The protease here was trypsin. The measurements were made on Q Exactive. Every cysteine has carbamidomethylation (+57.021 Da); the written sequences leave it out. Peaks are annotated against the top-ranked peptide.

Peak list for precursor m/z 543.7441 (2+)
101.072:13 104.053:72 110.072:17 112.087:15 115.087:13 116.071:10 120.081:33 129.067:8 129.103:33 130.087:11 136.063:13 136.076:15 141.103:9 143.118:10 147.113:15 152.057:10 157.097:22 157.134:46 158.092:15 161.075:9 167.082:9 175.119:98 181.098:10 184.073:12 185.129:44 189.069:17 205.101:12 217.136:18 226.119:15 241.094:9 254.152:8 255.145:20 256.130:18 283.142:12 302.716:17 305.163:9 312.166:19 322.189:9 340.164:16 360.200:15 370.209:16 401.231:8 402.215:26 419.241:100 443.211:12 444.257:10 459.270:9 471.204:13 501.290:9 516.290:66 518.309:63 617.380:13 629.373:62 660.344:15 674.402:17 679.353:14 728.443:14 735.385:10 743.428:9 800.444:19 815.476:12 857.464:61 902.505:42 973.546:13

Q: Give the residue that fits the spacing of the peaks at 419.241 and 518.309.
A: The gap amounts to 99.068; the matching residue is valine (V) at residue mass 99.068.

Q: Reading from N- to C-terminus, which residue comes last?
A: Arginine (R).

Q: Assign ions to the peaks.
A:
175.119	y1
322.189	y2
419.241	y3
518.309	y4
617.380	y5
674.402	y6
189.069	b2
158.092	y1-17
305.163	y2-17
401.231	y3-18
402.215	y3-17
501.290	y4-17
743.428	y7-98
800.444	y8-98
857.464	y9-98
471.204	b6-98
161.075	a2
129.103	int(GV-28)
157.097	int(GV)
104.053	imm. M
112.087	imm. R-17
120.081	imm. F

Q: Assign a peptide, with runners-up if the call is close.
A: {"MGGS(+79.97)GVVPFR": 0.99}

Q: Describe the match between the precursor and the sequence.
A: A theoretical m/z of 543.7437 puts the error at +0.7 ppm.